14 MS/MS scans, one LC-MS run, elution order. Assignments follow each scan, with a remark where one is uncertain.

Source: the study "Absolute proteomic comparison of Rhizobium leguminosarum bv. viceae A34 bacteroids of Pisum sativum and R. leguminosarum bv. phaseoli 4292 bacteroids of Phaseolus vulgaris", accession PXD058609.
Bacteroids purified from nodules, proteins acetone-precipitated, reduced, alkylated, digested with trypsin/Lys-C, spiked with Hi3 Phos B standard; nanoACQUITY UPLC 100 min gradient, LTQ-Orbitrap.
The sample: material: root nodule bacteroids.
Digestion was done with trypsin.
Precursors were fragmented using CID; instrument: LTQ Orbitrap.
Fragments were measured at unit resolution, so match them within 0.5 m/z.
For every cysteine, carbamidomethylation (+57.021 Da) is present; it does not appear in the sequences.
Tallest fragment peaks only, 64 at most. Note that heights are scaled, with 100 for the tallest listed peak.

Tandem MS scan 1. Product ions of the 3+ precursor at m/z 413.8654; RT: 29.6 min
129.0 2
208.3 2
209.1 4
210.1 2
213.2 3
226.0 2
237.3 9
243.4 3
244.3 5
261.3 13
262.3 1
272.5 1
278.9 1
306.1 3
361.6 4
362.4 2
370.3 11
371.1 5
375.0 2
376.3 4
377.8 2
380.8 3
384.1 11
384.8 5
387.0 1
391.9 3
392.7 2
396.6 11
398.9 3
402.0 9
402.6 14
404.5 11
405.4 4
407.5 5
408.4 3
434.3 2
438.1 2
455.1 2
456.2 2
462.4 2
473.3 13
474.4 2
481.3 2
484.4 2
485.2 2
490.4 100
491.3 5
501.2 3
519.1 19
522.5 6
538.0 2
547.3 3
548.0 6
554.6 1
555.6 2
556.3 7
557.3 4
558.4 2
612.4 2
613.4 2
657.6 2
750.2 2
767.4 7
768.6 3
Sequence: (-17.03)-QFNKEHPDNK (confidence 0.99)
Modified residues: cyclisation to pyroglutamate on the N-terminus; Precursor error: +5.1 ppm; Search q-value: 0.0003
Peak annotations:
129.0 2 none
208.3 2 none
209.1 4 none
210.1 2 none
213.2 3 none
226.0 2 none
237.3 9 y4²⁺
243.4 3 none
244.3 5 none
261.3 13 y2
262.3 1 none
272.5 1 none
278.9 1 none
306.1 3 none
361.6 4 none
362.4 2 none
370.3 11 y6²⁺
371.1 5 none
375.0 2 none
376.3 4 y3
377.8 2 none
380.8 3 none
384.1 11 b6²⁺
384.8 5 none
387.0 1 none
391.9 3 none
392.7 2 none
396.6 11 none
398.9 3 none
402.0 9 none
402.6 14 none
404.5 11 none
405.4 4 none
407.5 5 none
408.4 3 none
434.3 2 none
438.1 2 none
455.1 2 none
456.2 2 none
462.4 2 none
473.3 13 y4
474.4 2 y4 M+1
481.3 2 none
484.4 2 none
485.2 2 none
490.4 100 b8²⁺
491.3 5 none
501.2 3 b4
519.1 19 none
522.5 6 none
538.0 2 none
547.3 3 b9²⁺
548.0 6 none
554.6 1 none
555.6 2 none
556.3 7 none
557.3 4 none
558.4 2 none
612.4 2 none
613.4 2 none
657.6 2 none
750.2 2 none
767.4 7 b6
768.6 3 b6 M+1

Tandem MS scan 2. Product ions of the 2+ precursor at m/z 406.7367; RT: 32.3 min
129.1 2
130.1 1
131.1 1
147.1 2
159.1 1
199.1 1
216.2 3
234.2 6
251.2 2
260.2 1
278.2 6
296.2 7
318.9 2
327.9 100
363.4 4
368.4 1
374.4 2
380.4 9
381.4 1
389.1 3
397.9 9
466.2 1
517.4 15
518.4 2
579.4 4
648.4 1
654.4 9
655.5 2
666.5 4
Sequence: SAHLGISK (confidence 0.99)
Modified residues: none; Precursor error: +4.5 ppm; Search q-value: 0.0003
Peak annotations:
129.1 2 y1-H2O
130.1 1 none
131.1 1 none
147.1 2 y1
159.1 1 none
199.1 1 none
216.2 3 y2-H2O
234.2 6 y2
251.2 2 none
260.2 1 none
278.2 6 b3-H2O
296.2 7 b3
318.9 2 none
327.9 100 y6²⁺
363.4 4 y7²⁺
368.4 1 none
374.4 2 none
380.4 9 none
381.4 1 none
389.1 3 none
397.9 9 p-H2O²⁺
466.2 1 none
517.4 15 y5
518.4 2 y5 M+1
579.4 4 b6
648.4 1 b7-H2O
654.4 9 y6
655.5 2 y6 M+1
666.5 4 b7

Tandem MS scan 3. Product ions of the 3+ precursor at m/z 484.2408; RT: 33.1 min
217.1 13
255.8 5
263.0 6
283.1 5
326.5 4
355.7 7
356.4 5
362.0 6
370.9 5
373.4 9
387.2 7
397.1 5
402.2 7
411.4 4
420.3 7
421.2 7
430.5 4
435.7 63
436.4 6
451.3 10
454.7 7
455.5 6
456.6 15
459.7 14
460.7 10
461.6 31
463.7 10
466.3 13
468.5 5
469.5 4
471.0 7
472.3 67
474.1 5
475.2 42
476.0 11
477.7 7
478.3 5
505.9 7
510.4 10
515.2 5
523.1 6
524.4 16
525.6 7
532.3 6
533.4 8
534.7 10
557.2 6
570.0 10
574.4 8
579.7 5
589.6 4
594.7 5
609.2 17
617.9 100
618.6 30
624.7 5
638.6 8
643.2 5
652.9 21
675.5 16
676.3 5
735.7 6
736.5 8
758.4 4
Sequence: TDSNDDKTISVAGK (confidence 0.99)
Modified residues: none; Precursor error: +4.0 ppm; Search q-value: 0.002
Peak annotations:
217.1 13 b2
255.8 5 none
263.0 6 none
283.1 5 none
326.5 4 none
355.7 7 none
356.4 5 none
362.0 6 none
370.9 5 none
373.4 9 none
387.2 7 none
397.1 5 none
402.2 7 none
411.4 4 none
420.3 7 none
421.2 7 none
430.5 4 none
435.7 63 none
436.4 6 none
451.3 10 none
454.7 7 none
455.5 6 none
456.6 15 none
459.7 14 y9²⁺
460.7 10 none
461.6 31 y5
463.7 10 none
466.3 13 none
468.5 5 none
469.5 4 none
471.0 7 none
472.3 67 none
474.1 5 none
475.2 42 none
476.0 11 none
477.7 7 none
478.3 5 none
505.9 7 none
510.4 10 none
515.2 5 none
523.1 6 none
524.4 16 none
525.6 7 none
532.3 6 none
533.4 8 none
534.7 10 none
557.2 6 none
570.0 10 none
574.4 8 y6
579.7 5 none
589.6 4 none
594.7 5 none
609.2 17 none
617.9 100 y12²⁺
618.6 30 none
624.7 5 none
638.6 8 none
643.2 5 none
652.9 21 b13²⁺
675.5 16 y7 or y13²⁺
676.3 5 none
735.7 6 none
736.5 8 none
758.4 4 none

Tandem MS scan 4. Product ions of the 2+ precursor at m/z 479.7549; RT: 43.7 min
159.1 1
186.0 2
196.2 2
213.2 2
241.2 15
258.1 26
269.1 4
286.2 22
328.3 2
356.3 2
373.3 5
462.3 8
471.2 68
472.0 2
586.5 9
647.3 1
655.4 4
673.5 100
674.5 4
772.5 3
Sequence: WVSPEAAAK (confidence 0.90)
Modified residues: none; Precursor error: +3.4 ppm; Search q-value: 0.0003
Peak annotations:
159.1 1 none
186.0 2 none
196.2 2 none
213.2 2 none
241.2 15 none
258.1 26 a2
269.1 4 b2-NH3
286.2 22 b2
328.3 2 none
356.3 2 none
373.3 5 b3
462.3 8 none
471.2 68 p-H2O²⁺
472.0 2 none
586.5 9 y6
647.3 1 none
655.4 4 y7-H2O
673.5 100 y7
674.5 4 y7 M+1
772.5 3 y8

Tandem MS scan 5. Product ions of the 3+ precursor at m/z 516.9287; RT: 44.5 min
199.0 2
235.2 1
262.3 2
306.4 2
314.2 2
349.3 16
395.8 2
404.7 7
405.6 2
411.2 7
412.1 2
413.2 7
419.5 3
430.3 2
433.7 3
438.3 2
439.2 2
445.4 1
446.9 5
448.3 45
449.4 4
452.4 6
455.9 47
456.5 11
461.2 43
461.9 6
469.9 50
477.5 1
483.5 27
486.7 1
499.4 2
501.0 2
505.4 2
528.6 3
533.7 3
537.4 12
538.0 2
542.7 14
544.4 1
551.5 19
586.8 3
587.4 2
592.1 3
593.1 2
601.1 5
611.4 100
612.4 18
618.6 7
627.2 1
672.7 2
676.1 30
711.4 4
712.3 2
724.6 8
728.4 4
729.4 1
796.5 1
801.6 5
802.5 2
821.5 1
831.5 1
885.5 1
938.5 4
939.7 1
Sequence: TPDGKDNPLYVSSR (confidence 0.99)
Modified residues: none; Precursor error: +4.1 ppm; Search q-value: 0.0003
Peak annotations:
199.0 2 none
235.2 1 none
262.3 2 none
306.4 2 y5²⁺
314.2 2 none
349.3 16 y3
395.8 2 none
404.7 7 none
405.6 2 none
411.2 7 y7²⁺
412.1 2 none
413.2 7 b8²⁺
419.5 3 none
430.3 2 none
433.7 3 none
438.3 2 none
439.2 2 none
445.4 1 none
446.9 5 none
448.3 45 y4
449.4 4 y4 M+1
452.4 6 none
455.9 47 none
456.5 11 none
461.2 43 b9-H2O²⁺ or b9-NH3²⁺
461.9 6 none
469.9 50 b9²⁺
477.5 1 none
483.5 27 y13³⁺
486.7 1 none
499.4 2 none
501.0 2 none
505.4 2 none
528.6 3 none
533.7 3 none
537.4 12 none
538.0 2 none
542.7 14 b10-H2O²⁺ or b10-NH3²⁺
544.4 1 none
551.5 19 b10²⁺
586.8 3 none
587.4 2 none
592.1 3 none
593.1 2 none
601.1 5 b11²⁺
611.4 100 y5
612.4 18 y5 M+1
618.6 7 y11²⁺
627.2 1 none
672.7 2 none
676.1 30 y12²⁺
711.4 4 b7-NH3
712.3 2 b7-NH3 M+1
724.6 8 y13²⁺ or y6
728.4 4 b7
729.4 1 b7 M+1
796.5 1 none
801.6 5 none
802.5 2 none
821.5 1 none
831.5 1 none
885.5 1 none
938.5 4 b9
939.7 1 b9 M+1

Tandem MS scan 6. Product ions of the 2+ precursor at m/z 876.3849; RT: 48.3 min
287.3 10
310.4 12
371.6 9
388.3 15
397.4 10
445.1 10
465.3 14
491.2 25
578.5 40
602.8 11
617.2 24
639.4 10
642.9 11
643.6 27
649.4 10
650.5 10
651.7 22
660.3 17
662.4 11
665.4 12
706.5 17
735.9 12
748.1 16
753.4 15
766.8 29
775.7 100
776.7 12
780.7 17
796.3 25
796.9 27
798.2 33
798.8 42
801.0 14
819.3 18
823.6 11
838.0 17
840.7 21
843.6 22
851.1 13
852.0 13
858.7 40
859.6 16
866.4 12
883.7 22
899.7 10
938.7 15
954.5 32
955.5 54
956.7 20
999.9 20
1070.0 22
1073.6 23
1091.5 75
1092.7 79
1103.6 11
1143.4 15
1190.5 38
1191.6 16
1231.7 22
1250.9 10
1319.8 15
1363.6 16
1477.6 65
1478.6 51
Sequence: SDTEEVHASFAGMDQK (confidence 0.99)
Modified residues: none; Precursor error: +4.8 ppm; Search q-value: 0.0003
Peak annotations:
287.3 10 none
310.4 12 none
371.6 9 none
388.3 15 none
397.4 10 none
445.1 10 none
465.3 14 none
491.2 25 none
578.5 40 y5
602.8 11 none
617.2 24 none
639.4 10 none
642.9 11 none
643.6 27 none
649.4 10 y6
650.5 10 none
651.7 22 none
660.3 17 y12²⁺
662.4 11 none
665.4 12 none
706.5 17 none
735.9 12 none
748.1 16 none
753.4 15 none
766.8 29 none
775.7 100 y14²⁺
776.7 12 none
780.7 17 none
796.3 25 y7
796.9 27 none
798.2 33 b7
798.8 42 none
801.0 14 none
819.3 18 none
823.6 11 none
838.0 17 none
840.7 21 none
843.6 22 none
851.1 13 none
852.0 13 none
858.7 40 none
859.6 16 none
866.4 12 y8-NH3
883.7 22 none
899.7 10 none
938.7 15 none
954.5 32 y9
955.5 54 none
956.7 20 none
999.9 20 none
1070.0 22 none
1073.6 23 y10-H2O
1091.5 75 y10
1092.7 79 none
1103.6 11 b10
1143.4 15 none
1190.5 38 y11
1191.6 16 y11 M+1
1231.7 22 none
1250.9 10 none
1319.8 15 y12
1363.6 16 none
1477.6 65 b14
1478.6 51 b14 M+1

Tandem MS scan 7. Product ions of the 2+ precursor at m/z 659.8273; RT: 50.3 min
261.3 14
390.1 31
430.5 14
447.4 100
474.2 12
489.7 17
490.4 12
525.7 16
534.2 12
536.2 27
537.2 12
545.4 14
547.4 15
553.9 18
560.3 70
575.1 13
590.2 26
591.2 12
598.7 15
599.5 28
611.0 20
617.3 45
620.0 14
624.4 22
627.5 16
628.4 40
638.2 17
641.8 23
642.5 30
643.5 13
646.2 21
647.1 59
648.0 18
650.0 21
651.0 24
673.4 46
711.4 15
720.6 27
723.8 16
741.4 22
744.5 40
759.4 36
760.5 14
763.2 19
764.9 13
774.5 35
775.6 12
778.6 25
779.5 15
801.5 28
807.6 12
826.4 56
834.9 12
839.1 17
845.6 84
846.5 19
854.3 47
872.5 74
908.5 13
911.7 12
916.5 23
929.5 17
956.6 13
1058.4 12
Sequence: SADEATALIGENK (confidence 0.99)
Modified residues: none; Precursor error: -0.9 ppm; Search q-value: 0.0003
Peak annotations:
261.3 14 y2
390.1 31 y3
430.5 14 none
447.4 100 y4
474.2 12 b5
489.7 17 none
490.4 12 none
525.7 16 none
534.2 12 none
536.2 27 none
537.2 12 none
545.4 14 none
547.4 15 none
553.9 18 none
560.3 70 y5
575.1 13 none
590.2 26 none
591.2 12 none
598.7 15 none
599.5 28 none
611.0 20 none
617.3 45 none
620.0 14 none
624.4 22 none
627.5 16 none
628.4 40 none
638.2 17 none
641.8 23 none
642.5 30 none
643.5 13 none
646.2 21 b7
647.1 59 none
648.0 18 none
650.0 21 none
651.0 24 p-H2O²⁺
673.4 46 y6
711.4 15 none
720.6 27 none
723.8 16 none
741.4 22 b8-H2O
744.5 40 y7
759.4 36 b8
760.5 14 b8 M+1
763.2 19 none
764.9 13 none
774.5 35 none
775.6 12 none
778.6 25 none
779.5 15 none
801.5 28 none
807.6 12 none
826.4 56 none
834.9 12 none
839.1 17 none
845.6 84 y8
846.5 19 y8 M+1
854.3 47 none
872.5 74 b9
908.5 13 none
911.7 12 none
916.5 23 y9
929.5 17 b10
956.6 13 none
1058.4 12 none

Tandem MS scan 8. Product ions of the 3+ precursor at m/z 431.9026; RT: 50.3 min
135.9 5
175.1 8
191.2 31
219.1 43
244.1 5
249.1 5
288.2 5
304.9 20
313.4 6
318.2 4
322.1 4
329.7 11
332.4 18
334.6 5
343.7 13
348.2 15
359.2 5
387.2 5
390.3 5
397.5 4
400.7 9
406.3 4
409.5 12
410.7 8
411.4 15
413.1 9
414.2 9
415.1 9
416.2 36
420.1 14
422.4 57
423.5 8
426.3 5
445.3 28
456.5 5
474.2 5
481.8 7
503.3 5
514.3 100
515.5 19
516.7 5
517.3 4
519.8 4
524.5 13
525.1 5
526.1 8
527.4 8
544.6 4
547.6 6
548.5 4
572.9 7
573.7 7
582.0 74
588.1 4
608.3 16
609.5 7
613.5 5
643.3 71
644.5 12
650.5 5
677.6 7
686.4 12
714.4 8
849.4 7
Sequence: MDKPTLYIANK (confidence 0.99)
Modified residues: none; Precursor error: +4.7 ppm; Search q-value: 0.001
Peak annotations:
135.9 5 none
175.1 8 none
191.2 31 none
219.1 43 a2
244.1 5 none
249.1 5 none
288.2 5 none
304.9 20 y5²⁺
313.4 6 none
318.2 4 none
322.1 4 none
329.7 11 none
332.4 18 y3
334.6 5 none
343.7 13 b6²⁺
348.2 15 none
359.2 5 none
387.2 5 none
390.3 5 none
397.5 4 none
400.7 9 none
406.3 4 none
409.5 12 none
410.7 8 none
411.4 15 none
413.1 9 none
414.2 9 none
415.1 9 none
416.2 36 b7-H2O²⁺
420.1 14 none
422.4 57 none
423.5 8 none
426.3 5 none
445.3 28 y4
456.5 5 none
474.2 5 none
481.8 7 b8²⁺
503.3 5 none
514.3 100 none
515.5 19 none
516.7 5 none
517.3 4 b9²⁺
519.8 4 none
524.5 13 y9²⁺
525.1 5 none
526.1 8 none
527.4 8 none
544.6 4 none
547.6 6 none
548.5 4 none
572.9 7 none
573.7 7 none
582.0 74 y10²⁺
588.1 4 none
608.3 16 y5
609.5 7 y5 M+1
613.5 5 none
643.3 71 none
644.5 12 none
650.5 5 none
677.6 7 none
686.4 12 b6
714.4 8 none
849.4 7 b7

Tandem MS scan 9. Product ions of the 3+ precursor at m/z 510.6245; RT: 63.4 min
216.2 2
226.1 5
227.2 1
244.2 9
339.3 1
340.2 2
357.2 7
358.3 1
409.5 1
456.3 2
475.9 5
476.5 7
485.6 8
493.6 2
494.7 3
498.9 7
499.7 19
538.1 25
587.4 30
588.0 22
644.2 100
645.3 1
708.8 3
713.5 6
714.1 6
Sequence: NELVSAVAEKAGLTK (confidence 0.90)
Modified residues: none; Precursor error: +3.7 ppm; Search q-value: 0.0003
Peak annotations:
216.2 2 a2
226.1 5 b2-H2O
227.2 1 none
244.2 9 b2
339.3 1 none
340.2 2 b3-NH3
357.2 7 b3
358.3 1 b3 M+1
409.5 1 none
456.3 2 b4
475.9 5 none
476.5 7 none
485.6 8 none
493.6 2 none
494.7 3 y10²⁺
498.9 7 none
499.7 19 none
538.1 25 y11²⁺
587.4 30 y12²⁺
588.0 22 none
644.2 100 y13²⁺
645.3 1 none
708.8 3 y14²⁺
713.5 6 b7
714.1 6 none

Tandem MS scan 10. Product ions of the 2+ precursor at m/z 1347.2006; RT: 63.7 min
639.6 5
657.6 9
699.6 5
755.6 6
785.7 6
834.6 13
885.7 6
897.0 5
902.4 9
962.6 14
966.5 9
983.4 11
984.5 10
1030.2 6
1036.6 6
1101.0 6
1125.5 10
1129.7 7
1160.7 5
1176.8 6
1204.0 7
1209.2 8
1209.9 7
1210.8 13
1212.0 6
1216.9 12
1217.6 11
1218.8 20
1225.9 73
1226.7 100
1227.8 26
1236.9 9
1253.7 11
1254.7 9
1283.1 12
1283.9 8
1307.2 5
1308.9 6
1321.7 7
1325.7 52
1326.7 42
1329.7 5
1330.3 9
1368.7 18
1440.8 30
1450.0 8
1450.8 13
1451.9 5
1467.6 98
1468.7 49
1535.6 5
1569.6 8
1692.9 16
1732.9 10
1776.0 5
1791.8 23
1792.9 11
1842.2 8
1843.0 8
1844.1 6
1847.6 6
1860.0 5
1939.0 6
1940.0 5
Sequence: KEYVANEQYKDVPGAVFVQGNIPK (confidence 0.50) / KEYVANEQYKDVPGAVFVQGNLPK (confidence 0.50)
Mass alone cannot separate the I and L versions.
Peak annotations (first sequence):
639.6 5 none
657.6 9 none
699.6 5 none
755.6 6 y7
785.7 6 none
834.6 13 b7
885.7 6 none
897.0 5 none
902.4 9 y8
962.6 14 b8
966.5 9 none
983.4 11 y9-H2O
984.5 10 none
1030.2 6 none
1036.6 6 none
1101.0 6 none
1125.5 10 b9
1129.7 7 y11
1160.7 5 none
1176.8 6 none
1204.0 7 none
1209.2 8 none
1209.9 7 none
1210.8 13 none
1212.0 6 none
1216.9 12 none
1217.6 11 none
1218.8 20 y22²⁺
1225.9 73 b22²⁺
1226.7 100 y12
1227.8 26 y12 M+1
1236.9 9 none
1253.7 11 b10
1254.7 9 b10 M+1
1283.1 12 y23²⁺
1283.9 8 none
1307.2 5 none
1308.9 6 y13-NH3
1321.7 7 none
1325.7 52 y13
1326.7 42 y13 M+1
1329.7 5 none
1330.3 9 none
1368.7 18 b11
1440.8 30 y14
1450.0 8 none
1450.8 13 b12-NH3
1451.9 5 b12-NH3 M+1
1467.6 98 b12
1468.7 49 b12 M+1
1535.6 5 none
1569.6 8 none
1692.9 16 b15
1732.9 10 none
1776.0 5 none
1791.8 23 b16
1792.9 11 b16 M+1
1842.2 8 none
1843.0 8 none
1844.1 6 none
1847.6 6 none
1860.0 5 y17
1939.0 6 b17
1940.0 5 b17 M+1

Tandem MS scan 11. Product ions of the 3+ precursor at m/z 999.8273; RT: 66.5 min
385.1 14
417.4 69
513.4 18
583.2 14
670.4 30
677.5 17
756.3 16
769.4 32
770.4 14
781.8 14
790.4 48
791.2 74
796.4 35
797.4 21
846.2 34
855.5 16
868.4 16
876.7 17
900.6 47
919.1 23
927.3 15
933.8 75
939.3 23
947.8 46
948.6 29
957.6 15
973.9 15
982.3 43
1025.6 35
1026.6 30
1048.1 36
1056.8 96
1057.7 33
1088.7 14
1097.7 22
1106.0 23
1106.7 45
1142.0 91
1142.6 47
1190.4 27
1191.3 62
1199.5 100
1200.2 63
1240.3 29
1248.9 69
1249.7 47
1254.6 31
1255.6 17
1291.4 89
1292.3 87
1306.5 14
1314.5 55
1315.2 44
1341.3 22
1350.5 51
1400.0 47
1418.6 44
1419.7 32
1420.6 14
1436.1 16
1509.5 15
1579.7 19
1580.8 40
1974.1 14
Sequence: VTVAMVDAVMSGKEPEVNDTKTYDNGVK (confidence 0.99)
Modified residues: none; Precursor error: +4.3 ppm; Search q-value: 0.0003
Peak annotations:
385.1 14 none
417.4 69 y4
513.4 18 y9²⁺
583.2 14 none
670.4 30 none
677.5 17 y12²⁺ or y6-H2O
756.3 16 none
769.4 32 b8-H2O
770.4 14 b8-H2O M+1
781.8 14 y14-NH3²⁺ or y14-H2O²⁺
790.4 48 y14²⁺
791.2 74 none
796.4 35 y7
797.4 21 y7 M+1
846.2 34 none
855.5 16 none
868.4 16 b9-H2O
876.7 17 y24³⁺
900.6 47 none
919.1 23 y16²⁺
927.3 15 y26-H2O³⁺
933.8 75 none
939.3 23 none
947.8 46 y17²⁺
948.6 29 none
957.6 15 none
973.9 15 none
982.3 43 none
1025.6 35 y9
1026.6 30 none
1048.1 36 none
1056.8 96 y19²⁺
1057.7 33 none
1088.7 14 none
1097.7 22 none
1106.0 23 y20²⁺
1106.7 45 none
1142.0 91 y21²⁺
1142.6 47 none
1190.4 27 y22-H2O²⁺ or y22-NH3²⁺
1191.3 62 none
1199.5 100 y22²⁺
1200.2 63 none
1240.3 29 none
1248.9 69 y23²⁺
1249.7 47 none
1254.6 31 y11
1255.6 17 y11 M+1
1291.4 89 b24²⁺
1292.3 87 none
1306.5 14 none
1314.5 55 y24²⁺
1315.2 44 none
1341.3 22 none
1350.5 51 none
1400.0 47 none
1418.6 44 b14
1419.7 32 b14 M+1
1420.6 14 none
1436.1 16 none
1509.5 15 none
1579.7 19 y14
1580.8 40 none
1974.1 14 none

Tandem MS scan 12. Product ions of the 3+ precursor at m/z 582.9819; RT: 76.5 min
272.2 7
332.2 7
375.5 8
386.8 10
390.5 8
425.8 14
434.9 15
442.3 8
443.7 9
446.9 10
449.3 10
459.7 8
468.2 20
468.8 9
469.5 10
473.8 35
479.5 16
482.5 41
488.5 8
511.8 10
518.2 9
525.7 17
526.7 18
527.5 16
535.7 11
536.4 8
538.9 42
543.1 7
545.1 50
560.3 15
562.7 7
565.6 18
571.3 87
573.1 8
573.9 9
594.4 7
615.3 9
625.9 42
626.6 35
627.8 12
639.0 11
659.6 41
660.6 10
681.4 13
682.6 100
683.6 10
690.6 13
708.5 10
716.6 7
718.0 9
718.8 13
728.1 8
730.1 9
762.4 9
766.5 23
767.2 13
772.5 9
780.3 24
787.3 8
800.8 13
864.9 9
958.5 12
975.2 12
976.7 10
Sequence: STTSQNTLAALVDLGQK (confidence 0.90)
Modified residues: none; Precursor error: +4.5 ppm; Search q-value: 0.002
Peak annotations:
272.2 7 b3-H2O
332.2 7 y3
375.5 8 none
386.8 10 y7²⁺
390.5 8 none
425.8 14 none
434.9 15 none
442.3 8 none
443.7 9 none
446.9 10 none
449.3 10 none
459.7 8 none
468.2 20 none
468.8 9 none
469.5 10 none
473.8 35 none
479.5 16 none
482.5 41 none
488.5 8 b10²⁺
511.8 10 none
518.2 9 none
525.7 17 none
526.7 18 none
527.5 16 none
535.7 11 none
536.4 8 none
538.9 42 none
543.1 7 none
545.1 50 b11²⁺
560.3 15 y5
562.7 7 none
565.6 18 none
571.3 87 none
573.1 8 none
573.9 9 none
594.4 7 b12²⁺
615.3 9 none
625.9 42 none
626.6 35 none
627.8 12 none
639.0 11 none
659.6 41 y6
660.6 10 y6 M+1
681.4 13 none
682.6 100 none
683.6 10 none
690.6 13 none
708.5 10 b14²⁺
716.6 7 none
718.0 9 none
718.8 13 none
728.1 8 b15-H2O²⁺
730.1 9 none
762.4 9 none
766.5 23 none
767.2 13 none
772.5 9 y7
780.3 24 none
787.3 8 none
800.8 13 b16²⁺
864.9 9 none
958.5 12 none
975.2 12 none
976.7 10 none

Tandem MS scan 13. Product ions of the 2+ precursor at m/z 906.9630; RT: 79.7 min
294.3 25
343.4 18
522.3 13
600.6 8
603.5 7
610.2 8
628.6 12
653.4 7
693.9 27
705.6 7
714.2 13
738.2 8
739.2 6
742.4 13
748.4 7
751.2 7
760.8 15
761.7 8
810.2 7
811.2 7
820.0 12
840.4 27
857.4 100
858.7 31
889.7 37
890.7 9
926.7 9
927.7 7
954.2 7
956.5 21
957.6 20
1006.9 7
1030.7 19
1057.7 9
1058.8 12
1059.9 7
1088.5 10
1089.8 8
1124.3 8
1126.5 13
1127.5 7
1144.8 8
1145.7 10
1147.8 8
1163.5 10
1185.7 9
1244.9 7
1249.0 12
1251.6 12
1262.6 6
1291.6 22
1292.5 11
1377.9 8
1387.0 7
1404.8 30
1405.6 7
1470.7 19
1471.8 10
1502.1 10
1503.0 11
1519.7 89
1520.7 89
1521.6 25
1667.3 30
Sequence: RADATINDSLSFLDFK (confidence 0.99)
Modified residues: none; Precursor error: +3.3 ppm; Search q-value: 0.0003
Peak annotations:
294.3 25 y2
343.4 18 b3
522.3 13 y4
600.6 8 none
603.5 7 none
610.2 8 none
628.6 12 none
653.4 7 none
693.9 27 none
705.6 7 none
714.2 13 none
738.2 8 none
739.2 6 none
742.4 13 b7
748.4 7 none
751.2 7 none
760.8 15 none
761.7 8 none
810.2 7 none
811.2 7 none
820.0 12 y15-H2O²⁺
840.4 27 b8-NH3
857.4 100 b8
858.7 31 none
889.7 37 none
890.7 9 none
926.7 9 none
927.7 7 none
954.2 7 none
956.5 21 y8
957.6 20 none
1006.9 7 none
1030.7 19 none
1057.7 9 none
1058.8 12 none
1059.9 7 none
1088.5 10 none
1089.8 8 none
1124.3 8 none
1126.5 13 b11-H2O
1127.5 7 none
1144.8 8 b11
1145.7 10 none
1147.8 8 none
1163.5 10 none
1185.7 9 y10
1244.9 7 none
1249.0 12 none
1251.6 12 none
1262.6 6 none
1291.6 22 b12
1292.5 11 b12 M+1
1377.9 8 none
1387.0 7 none
1404.8 30 b13
1405.6 7 b13 M+1
1470.7 19 y13
1471.8 10 y13 M+1
1502.1 10 none
1503.0 11 none
1519.7 89 b14
1520.7 89 b14 M+1
1521.6 25 none
1667.3 30 none

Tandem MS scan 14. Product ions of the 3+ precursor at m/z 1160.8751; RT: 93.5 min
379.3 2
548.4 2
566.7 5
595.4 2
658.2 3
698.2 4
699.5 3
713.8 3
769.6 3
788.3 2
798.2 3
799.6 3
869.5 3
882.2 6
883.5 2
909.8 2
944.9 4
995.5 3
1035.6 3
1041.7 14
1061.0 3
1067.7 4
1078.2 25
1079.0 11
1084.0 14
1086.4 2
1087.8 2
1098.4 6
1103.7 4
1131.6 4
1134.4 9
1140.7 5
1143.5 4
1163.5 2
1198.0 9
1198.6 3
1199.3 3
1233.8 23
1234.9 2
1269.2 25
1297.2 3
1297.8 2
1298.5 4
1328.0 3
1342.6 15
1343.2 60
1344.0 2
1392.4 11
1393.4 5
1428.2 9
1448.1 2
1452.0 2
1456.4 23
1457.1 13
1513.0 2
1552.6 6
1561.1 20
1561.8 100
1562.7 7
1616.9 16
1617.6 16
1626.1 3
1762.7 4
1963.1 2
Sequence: ACQPLGAVFAAAGFEQTMSFVHGSQGCVAYYR (confidence 0.90)
Modified residues: only the fixed ones; Precursor error: +5.3 ppm; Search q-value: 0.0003
Peak annotations:
379.3 2 none
548.4 2 none
566.7 5 none
595.4 2 none
658.2 3 none
698.2 4 b7
699.5 3 none
713.8 3 none
769.6 3 none
788.3 2 none
798.2 3 none
799.6 3 none
869.5 3 none
882.2 6 none
883.5 2 none
909.8 2 none
944.9 4 none
995.5 3 none
1035.6 3 none
1041.7 14 none
1061.0 3 none
1067.7 4 none
1078.2 25 y30-H2O³⁺ or y30-NH3³⁺
1079.0 11 none
1084.0 14 none
1086.4 2 none
1087.8 2 none
1098.4 6 none
1103.7 4 y9
1131.6 4 none
1134.4 9 y19²⁺
1140.7 5 none
1143.5 4 y10-NH3
1163.5 2 none
1198.0 9 y21²⁺
1198.6 3 none
1199.3 3 none
1233.8 23 y22²⁺
1234.9 2 none
1269.2 25 y23²⁺
1297.2 3 b25²⁺
1297.8 2 none
1298.5 4 none
1328.0 3 none
1342.6 15 y24²⁺
1343.2 60 none
1344.0 2 none
1392.4 11 y25²⁺
1393.4 5 none
1428.2 9 none
1448.1 2 none
1452.0 2 none
1456.4 23 y27²⁺
1457.1 13 none
1513.0 2 y28²⁺
1552.6 6 none
1561.1 20 y29²⁺
1561.8 100 none
1562.7 7 none
1616.9 16 none
1617.6 16 none
1626.1 3 none
1762.7 4 none
1963.1 2 none